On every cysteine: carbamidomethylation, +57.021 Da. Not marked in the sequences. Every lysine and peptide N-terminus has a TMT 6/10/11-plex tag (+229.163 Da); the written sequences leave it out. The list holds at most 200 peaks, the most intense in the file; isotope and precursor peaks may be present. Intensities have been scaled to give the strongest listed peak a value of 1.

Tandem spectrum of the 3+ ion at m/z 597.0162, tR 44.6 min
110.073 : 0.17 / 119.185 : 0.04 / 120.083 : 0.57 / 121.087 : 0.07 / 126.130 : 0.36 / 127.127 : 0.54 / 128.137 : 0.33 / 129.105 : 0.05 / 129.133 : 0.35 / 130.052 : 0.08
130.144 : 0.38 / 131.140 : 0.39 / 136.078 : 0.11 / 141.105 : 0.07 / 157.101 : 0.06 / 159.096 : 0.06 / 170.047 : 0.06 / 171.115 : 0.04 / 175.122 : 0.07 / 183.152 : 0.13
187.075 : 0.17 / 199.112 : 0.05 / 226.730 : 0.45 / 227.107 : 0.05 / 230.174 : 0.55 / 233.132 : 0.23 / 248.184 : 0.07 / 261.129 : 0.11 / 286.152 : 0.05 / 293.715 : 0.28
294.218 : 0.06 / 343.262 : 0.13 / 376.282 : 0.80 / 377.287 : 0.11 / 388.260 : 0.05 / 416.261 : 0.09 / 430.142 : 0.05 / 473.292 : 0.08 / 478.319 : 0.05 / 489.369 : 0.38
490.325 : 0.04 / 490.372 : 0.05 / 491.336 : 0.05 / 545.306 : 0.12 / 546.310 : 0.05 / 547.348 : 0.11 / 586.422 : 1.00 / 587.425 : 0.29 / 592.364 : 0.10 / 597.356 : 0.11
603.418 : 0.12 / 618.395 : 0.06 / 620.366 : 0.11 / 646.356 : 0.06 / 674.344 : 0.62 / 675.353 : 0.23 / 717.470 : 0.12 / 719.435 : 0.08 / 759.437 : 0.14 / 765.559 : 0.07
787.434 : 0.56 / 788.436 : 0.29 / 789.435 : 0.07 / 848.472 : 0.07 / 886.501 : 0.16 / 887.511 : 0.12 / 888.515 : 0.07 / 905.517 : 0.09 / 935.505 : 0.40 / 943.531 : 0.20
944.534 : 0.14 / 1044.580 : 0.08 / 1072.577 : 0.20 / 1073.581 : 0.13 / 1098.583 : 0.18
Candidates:
- WEELVGEMPLK	99%
Elemental formula: C77[13C]8H135N15[15N]2O22S; Calculated monoisotopic mass: 1787.9897 Da; Error: +20.7 ppm; Share of listed intensity explained: 69%; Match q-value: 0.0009; Order not shown by the fragments: none
Fragment assignments: 586.422 y_3 | 376.282 y_1 | 674.344 b_3 | 787.434 b_4 | 230.174 tag ion | 127.127 reporter ion | 131.140 reporter ion | 489.369 y_2 | 130.144 reporter ion | 126.130 reporter ion | 129.133 reporter ion | 128.137 reporter ion | 587.425 y_3 M+1 | 788.436 b_4 M+1 | 293.715 y_3 2+ | 675.353 b_3 M+1 | 943.531 b_6 | 1072.577 b_7 | 187.075 int. GE | 886.501 b_5 | 759.437 a_4 | 944.534 b_6 M+1 | 1073.581 b_7 M+1 | 887.511 b_5 M+1 | 545.306 b_2 | 717.470 y_4 | 377.287 y_1 M+1 | 416.261 b_1 | 1044.580 a_7 | 789.435 b_4 M+2 | 888.515 b_5 M+2 | 294.218 y_3 2+ M+1 | 157.101 int. VG | 646.356 a_3 | 159.096 immonium W | 129.105 int. VG-CO | 490.372 y_2 M+1 | 546.310 b_2 M+1 | 388.260 a_1

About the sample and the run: Source species: Arabidopsis thaliana. Recorded for this sample: material: whole seedlings. Protease: trypsin. Measured on Q Exactive (HCD).